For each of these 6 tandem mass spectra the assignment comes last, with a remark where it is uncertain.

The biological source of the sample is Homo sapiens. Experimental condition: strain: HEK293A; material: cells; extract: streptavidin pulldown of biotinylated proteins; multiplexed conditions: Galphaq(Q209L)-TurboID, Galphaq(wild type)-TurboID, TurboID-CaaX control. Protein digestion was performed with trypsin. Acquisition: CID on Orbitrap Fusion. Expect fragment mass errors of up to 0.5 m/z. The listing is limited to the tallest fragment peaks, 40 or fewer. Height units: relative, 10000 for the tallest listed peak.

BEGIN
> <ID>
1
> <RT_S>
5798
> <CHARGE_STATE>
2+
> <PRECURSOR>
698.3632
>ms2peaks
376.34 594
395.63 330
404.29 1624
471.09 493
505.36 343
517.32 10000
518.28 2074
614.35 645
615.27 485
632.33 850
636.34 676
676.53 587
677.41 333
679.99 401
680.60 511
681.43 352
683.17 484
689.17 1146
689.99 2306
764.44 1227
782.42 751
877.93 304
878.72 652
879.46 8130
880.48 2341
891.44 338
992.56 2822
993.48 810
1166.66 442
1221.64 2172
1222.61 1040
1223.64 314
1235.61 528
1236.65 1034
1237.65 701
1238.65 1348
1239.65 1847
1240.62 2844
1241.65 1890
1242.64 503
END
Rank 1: [+304.2071]-VTMQN[+0.9840]LNDR [0.90]; or [+304.2071]-VTMQNLN[+0.9840]DR [0.05]
The site of the modification is ambiguous.
Mods: a TMTpro tag on the N-terminus and deamidation on N5
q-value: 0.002
Fragment annotation, assuming the first: 517.32 [y4]; 879.46 [b5]; 992.56 [b6 or y8]; 880.48 [b5 M+1]; 1221.64 [b8]; 518.28 [y4 M+1]; 404.29 [b1 or y3]; 764.44 [b4]; 689.17 [parent-H2O²⁺]; 1222.61 [b8 M+1]; 632.33 [y5]; 636.34 [b3]; 614.35 [y5-H2O]; 376.34 [a1]; 505.36 [b2]; 891.44 [y7]

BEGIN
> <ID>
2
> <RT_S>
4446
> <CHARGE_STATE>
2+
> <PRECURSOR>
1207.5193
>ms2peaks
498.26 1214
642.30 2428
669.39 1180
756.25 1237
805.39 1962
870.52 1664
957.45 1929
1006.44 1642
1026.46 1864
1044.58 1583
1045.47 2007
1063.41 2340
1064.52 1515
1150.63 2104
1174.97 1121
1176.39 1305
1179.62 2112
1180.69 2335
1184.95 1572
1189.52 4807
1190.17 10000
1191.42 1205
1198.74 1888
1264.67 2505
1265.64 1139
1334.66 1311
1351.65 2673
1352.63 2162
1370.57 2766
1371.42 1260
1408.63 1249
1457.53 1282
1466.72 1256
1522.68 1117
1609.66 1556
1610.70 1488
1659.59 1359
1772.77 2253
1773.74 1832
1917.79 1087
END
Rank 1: [+304.2071]-GSYGSGGSSYGSGGGSYGSGGGGGGH [0.99]
Mods: a TMTpro tag on the N-terminus
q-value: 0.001
Peptide ends: one end was not made by the enzyme
Fragment annotation: 1189.52 [b10-H2O]; 1370.57 [y17]; 1351.65 [b12]; 1264.67 [b11]; 642.30 [y9]; 1063.41 [y14]; 1772.77 [b17]; 1352.63 [b12 M+1]; 1179.62 [a10]; 1150.63 [y15]; 1045.47 [y14-H2O]; 805.39 [y10]; 957.45 [b8]; 1198.74 [parent-H2O²⁺]; 1026.46 [b9-H2O]; 1773.74 [b17 M+1]; 870.52 [b7]; 1006.44 [y13]; 1044.58 [b9]; 1609.66 [b16]; 1064.52 [y14 M+1]; 1610.70 [b16 M+1]; 1457.53 [y18]; 1371.42 [y17 M+1]; 1408.63 [b13]; 756.25 [b5]; 498.26 [y7]; 669.39 [b4]; 1265.64 [b11 M+1]; 1522.68 [b15]

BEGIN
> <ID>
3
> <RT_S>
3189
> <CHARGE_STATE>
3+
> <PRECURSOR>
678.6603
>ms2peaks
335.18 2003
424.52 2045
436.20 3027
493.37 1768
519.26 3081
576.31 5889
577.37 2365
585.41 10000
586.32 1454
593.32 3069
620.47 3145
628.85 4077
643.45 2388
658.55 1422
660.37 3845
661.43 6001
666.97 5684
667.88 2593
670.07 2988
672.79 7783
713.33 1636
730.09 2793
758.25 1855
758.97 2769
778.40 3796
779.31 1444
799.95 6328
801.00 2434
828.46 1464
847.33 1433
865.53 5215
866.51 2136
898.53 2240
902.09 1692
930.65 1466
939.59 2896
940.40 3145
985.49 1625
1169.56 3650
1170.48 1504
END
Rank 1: [+304.2071]-GSGSGQSPSSGQHGT[-18.0106]GFGR [0.90]
Mods: a TMTpro tag on the N-terminus and dehydration on T15
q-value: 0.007
Fragment annotation: 585.41 [y12²⁺]; 672.79 [parent-H2O³⁺]; 799.95 [b15²⁺]; 661.43 [b12²⁺]; 576.31 [y6]; 865.53 [b7]; 628.85 [y13²⁺]; 778.40 [b6]; 1169.56 [y12]; 519.26 [y5]; 593.32 [b4]; 436.20 [y4]; 730.09 [b13²⁺]; 577.37 [y6 M+1]; 898.53 [y9]; 866.51 [b7 M+1]; 758.25 [b14²⁺]; 493.37 [y10²⁺]; 902.09 [b17²⁺]; 713.33 [y7]; 985.49 [y10]; 1170.48 [y12 M+1]; 930.65 [b18²⁺]; 779.31 [b6 M+1]

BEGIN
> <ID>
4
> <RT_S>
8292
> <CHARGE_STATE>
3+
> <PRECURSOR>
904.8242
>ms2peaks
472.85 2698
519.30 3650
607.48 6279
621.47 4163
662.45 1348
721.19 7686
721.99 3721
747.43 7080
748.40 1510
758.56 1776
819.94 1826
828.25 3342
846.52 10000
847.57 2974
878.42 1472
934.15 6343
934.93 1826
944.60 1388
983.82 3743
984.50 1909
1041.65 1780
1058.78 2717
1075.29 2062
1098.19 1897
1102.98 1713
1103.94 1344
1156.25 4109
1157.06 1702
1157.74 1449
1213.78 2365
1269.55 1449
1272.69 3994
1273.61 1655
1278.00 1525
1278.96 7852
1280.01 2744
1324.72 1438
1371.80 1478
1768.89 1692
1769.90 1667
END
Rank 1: [+304.2071]-VDIDVPDVDVQGPDWH[+57.0215]LK[+304.2071] [0.60]; or something else [0.40]
Fragment annotation: 846.52 [b5]; 721.19 [y9²⁺]; 747.43 [b4]; 934.15 [y13²⁺]; 607.48 [y7²⁺]; 1272.69 [b9]; 983.82 [y14²⁺]; 519.30 [b2]; 828.25 [y11²⁺]; 847.57 [b5 M+1]; 472.85 [y4²⁺]; 1213.78 [y7]; 1075.29 [b16²⁺]; 758.56 [y3]; 1768.89 [b14]; 1273.61 [b9 M+1]; 748.40 [b4 M+1]; 1371.80 [b10]; 1157.74 [b8]; 1324.72 [y8-NH3]; 944.60 [y4]

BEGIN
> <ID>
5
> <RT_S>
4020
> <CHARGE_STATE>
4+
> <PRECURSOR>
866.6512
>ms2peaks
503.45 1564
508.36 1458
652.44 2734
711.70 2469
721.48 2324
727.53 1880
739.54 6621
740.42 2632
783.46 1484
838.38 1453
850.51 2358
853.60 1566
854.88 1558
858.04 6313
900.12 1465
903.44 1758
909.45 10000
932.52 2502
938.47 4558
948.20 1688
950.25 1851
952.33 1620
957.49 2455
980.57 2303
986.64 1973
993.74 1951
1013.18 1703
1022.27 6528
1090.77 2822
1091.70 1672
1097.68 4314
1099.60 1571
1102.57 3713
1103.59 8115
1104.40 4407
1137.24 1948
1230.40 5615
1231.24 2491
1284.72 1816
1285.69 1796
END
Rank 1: [+304.2071]-SGSGQSSGFGQHGSGSGQ[+0.9840]SSGFGQHESGSGK[+304.2071] [0.25]; or [+304.2071]-SGSGQSSGFGQHGSGSGQSSGFGQ[+0.9840]HESGSGK[+304.2071] [0.25]; or [+304.2071]-SGSGQSSGFGQ[+0.9840]HGSGSGQSSGFGQHESGSGK[+304.2071] [0.20]; or [+304.2071]-SGSGQSSGFGQHGSGSGQSSGFGQHESGSGK[+304.2071] selected as M+1 [0.10]; or something else [0.20]
Fragment annotation, assuming the first: 739.54 [y5]; 1022.27 [y19²⁺]; 1230.40 [b24²⁺]; 938.47 [b27³⁺]; 1090.77 [y20²⁺]; 652.44 [y4]; 740.42 [y5 M+1]; 711.70 [b12²⁺]; 957.49 [b28³⁺]; 850.51 [y6-H2O]; 721.48 [b5]; 993.74 [y18²⁺]; 727.53 [y20³⁺]; 950.25 [y17²⁺]; 1284.72 [b11]; 1285.69 [b11 M+1]; 1013.18 [y19-H2O²⁺]; 1099.60 [b9]; 503.45 [y7²⁺]; 508.36 [y2 or a3]; 838.38 [y23³⁺]

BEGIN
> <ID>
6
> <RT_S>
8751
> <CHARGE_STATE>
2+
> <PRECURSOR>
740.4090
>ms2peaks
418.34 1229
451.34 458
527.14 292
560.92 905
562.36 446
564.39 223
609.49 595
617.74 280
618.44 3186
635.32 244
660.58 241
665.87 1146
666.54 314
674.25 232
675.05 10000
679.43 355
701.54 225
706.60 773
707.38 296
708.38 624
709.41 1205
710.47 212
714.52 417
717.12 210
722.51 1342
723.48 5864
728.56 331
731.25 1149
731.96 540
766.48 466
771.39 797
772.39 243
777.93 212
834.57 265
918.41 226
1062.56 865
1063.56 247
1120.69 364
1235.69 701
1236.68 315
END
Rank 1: [+304.2071]-IGSFGPQEDLL [0.99]
Mods: a TMTpro tag on the N-terminus
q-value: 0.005
Peptide ends: one end was not made by the enzyme
Fragment annotation: 418.34 [b1]; 709.41 [b4]; 731.25 [parent-H2O²⁺]; 1062.56 [y10]; 771.39 [y7]; 1235.69 [b9]; 766.48 [b5]; 562.36 [b3]; 714.52 [y6]; 1120.69 [b8]; 1236.68 [b9 M+1]; 1063.56 [y10 M+1]; 772.39 [y7 M+1]; 918.41 [y8]; 710.47 [b4 M+1]